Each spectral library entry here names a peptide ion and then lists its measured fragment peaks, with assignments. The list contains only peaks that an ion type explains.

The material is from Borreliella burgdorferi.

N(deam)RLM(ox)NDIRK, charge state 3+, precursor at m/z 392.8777
84.081 <64> <immonium K-NH3>, 86.096 <21> <immonium L/I>
87.055 <7> <immonium N>, 129.102 <100> <y1-H2O>
130.086 <70> <y1-NH3>, 147.113 <52> <y1>
200.139 <7> <y3-NH3^2>, 208.653 <11> <y3^2>
255.109 <12> <b2-NH3>, 272.136 <17> <b2>
303.215 <9> <y2>, 357.224 <6> <a3>
371.545 <6> <p-CH4SO^3>, 385.220 <22> <b3>
416.299 <16> <y3>, 531.326 <9> <y4>
532.252 <5> <b4>, 628.342 <6> <y5-NH3>
697.327 <6> <b6-CH4SO>
ID confidence: 0.99